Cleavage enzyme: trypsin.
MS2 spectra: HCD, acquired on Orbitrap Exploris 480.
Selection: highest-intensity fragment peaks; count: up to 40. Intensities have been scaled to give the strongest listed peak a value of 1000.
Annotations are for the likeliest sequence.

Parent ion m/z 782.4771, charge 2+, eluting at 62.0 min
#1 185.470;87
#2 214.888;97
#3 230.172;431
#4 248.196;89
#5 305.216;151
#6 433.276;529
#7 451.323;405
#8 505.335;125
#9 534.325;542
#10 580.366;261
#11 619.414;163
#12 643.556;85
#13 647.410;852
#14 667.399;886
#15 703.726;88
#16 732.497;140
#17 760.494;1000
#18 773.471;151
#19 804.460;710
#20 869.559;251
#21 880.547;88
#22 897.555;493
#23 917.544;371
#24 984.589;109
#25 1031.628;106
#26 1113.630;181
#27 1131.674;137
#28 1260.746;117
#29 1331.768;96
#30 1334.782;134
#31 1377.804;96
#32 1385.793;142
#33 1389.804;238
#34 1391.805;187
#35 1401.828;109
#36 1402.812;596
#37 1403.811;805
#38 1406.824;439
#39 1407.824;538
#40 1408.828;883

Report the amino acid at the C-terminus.
Lysine, symbol K.

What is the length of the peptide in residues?
8 residues long.

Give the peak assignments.
451.323  y1
580.366  y2
667.399  y3
804.460  y4
917.544  y5
1131.674  y7
433.276  b1
534.325  b2
647.410  b3
760.494  b4
897.555  b5
984.589  b6
1113.630  b7
619.414  a3
732.497  a4
869.559  a5
773.471  prec-H2O++
305.216  cleaved tag

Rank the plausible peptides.
(+304.21)-QTLLHSEK(+304.21) (high)

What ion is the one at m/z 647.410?
At m/z 647.410: b3, corresponding to the first 3 residues (QTL), charge 1+.

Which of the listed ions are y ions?
y1, y2, y3, y4, y5 and y7.

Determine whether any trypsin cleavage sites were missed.
Zero missed sites.

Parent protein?
Protein phosphatase 1 regulatory subunit 12A (Ppp1r12a, Q9DBR7), residues 287 to 294.